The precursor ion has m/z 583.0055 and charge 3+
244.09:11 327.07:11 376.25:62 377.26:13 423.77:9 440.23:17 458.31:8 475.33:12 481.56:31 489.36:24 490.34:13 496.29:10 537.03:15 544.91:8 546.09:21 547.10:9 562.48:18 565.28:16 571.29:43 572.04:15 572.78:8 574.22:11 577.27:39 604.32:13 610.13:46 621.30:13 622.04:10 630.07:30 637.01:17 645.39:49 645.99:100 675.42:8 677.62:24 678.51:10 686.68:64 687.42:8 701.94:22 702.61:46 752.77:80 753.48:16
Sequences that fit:
#1 NETIAQEDK(tmt)IK(tmt) (0.99)
Molecular formula: C70[13C]8H133N17[15N]2O25
Calculated monoisotopic mass: 1745.9929 Da
Error: +1.0 ppm
Matched intensity: 56%
Protein's organism: Homo sapiens
Precursor neutral mass: 1745.995 Da
Order taken from the database: none
Peak identities: 376.25 y_1 +K(tmt); 489.36 y_2 +I; 423.77 y_3++ +K(tmt); 481.56 y_4++ +D; 546.09 y_5++ +E; 610.13 y_6++ +Q; 645.39 y_7++ +A; 701.94 y_8++ +I; 752.77 y_9++ +T; 544.91 y_10+++ +E; 244.09 b_2 +NE; 458.31 b_4 +TI; 630.07 b_9++; 686.68 b_10++ +I; 327.07 b_3-H2O; 440.23 b_4-H2O; 577.27 p-H2O+++; 377.26 y_1 iso1

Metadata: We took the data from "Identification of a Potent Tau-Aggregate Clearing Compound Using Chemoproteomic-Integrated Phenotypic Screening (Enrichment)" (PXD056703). The sample material stems from Homo sapiens. Conditions of this sample: strain: SH-SY5Y; material: cell lysate; extract: streptavidin enrichment of probe-labelled proteins. Digestion: trypsin. Spectra from Orbitrap Fusion Lumos, fragmentation method CID. Expect fragment mass errors of up to 0.5 m/z.